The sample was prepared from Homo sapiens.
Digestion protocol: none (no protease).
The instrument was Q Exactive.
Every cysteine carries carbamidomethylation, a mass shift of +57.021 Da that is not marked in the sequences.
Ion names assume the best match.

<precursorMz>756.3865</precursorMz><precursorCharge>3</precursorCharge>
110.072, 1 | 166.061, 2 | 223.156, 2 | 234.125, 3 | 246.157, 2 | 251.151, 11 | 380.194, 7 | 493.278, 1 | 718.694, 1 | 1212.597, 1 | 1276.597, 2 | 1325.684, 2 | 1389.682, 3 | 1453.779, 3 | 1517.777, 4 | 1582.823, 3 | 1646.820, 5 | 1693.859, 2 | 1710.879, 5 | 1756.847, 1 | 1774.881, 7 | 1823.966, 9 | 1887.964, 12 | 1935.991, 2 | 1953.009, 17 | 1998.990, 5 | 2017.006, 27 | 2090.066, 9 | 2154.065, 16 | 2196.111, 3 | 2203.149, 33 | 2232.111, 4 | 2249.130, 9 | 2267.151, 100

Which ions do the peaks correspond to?
mz,ion
110.072,imm(H)
223.156,a2
246.157,y2
251.151,b2
380.194,b3
493.278,b4
718.694,y18³⁺
1212.597,y11-CH4SO
1276.597,y11
1325.684,y12-CH4SO
1389.682,y12
1453.779,y13-CH4SO
1517.777,y13
1582.823,y14-CH4SO
1646.820,y14
1710.879,y15-CH4SO
1774.881,y15
1823.966,y16-CH4SO
1887.964,y16
1953.009,y17-CH4SO
1998.990,y17-H2O
2017.006,y17
2090.066,y18-CH4SO
2154.065,y18
2267.151,parent

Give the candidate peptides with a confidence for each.
LHELQEKLSPLGEEM(ox)RDRA
Confidence in the match: 99%